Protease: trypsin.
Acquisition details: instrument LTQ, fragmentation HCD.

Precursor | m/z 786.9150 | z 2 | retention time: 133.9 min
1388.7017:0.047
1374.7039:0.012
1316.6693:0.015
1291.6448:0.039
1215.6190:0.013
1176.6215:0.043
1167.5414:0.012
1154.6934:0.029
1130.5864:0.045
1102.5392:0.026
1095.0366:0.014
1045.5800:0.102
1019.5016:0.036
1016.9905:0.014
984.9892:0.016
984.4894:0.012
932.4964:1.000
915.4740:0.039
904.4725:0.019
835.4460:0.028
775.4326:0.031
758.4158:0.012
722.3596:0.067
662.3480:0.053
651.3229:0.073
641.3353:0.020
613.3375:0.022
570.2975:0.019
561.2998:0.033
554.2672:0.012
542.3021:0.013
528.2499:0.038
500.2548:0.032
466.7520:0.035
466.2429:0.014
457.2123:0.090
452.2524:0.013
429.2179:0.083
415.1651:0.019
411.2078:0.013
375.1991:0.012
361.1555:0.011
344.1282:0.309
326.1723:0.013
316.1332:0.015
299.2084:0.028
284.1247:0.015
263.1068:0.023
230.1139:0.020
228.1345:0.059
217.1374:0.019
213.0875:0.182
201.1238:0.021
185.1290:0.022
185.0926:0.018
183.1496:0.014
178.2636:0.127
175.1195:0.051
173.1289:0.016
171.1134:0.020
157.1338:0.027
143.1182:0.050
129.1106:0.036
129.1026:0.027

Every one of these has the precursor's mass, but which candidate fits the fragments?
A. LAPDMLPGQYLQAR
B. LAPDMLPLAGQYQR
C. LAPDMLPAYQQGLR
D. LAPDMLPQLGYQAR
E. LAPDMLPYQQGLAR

Choose B, LAPDMLPLAGQYQR.

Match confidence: 0.99
What each peak is: y1 = 175.12, y3 = 466.24, y5 = 651.32, y6 = 722.36, y7 = 835.45, y8 = 932.50, y8^2 = 466.75, y9 = 1045.58, y10 = 1176.62, y11 = 1291.64, y12 = 1388.70, b2 = 185.13, b5 = 528.25, b6 = 641.34, y8-NH3 = 915.47, a2 = 157.13, a5 = 500.25, a6 = 613.34, int. PD-CO = 185.09, int. PD = 213.09, int. APD = 284.12, int. PDM = 344.13, int. APDM = 415.17, int. PDML = 457.21, int. PDMLP = 554.27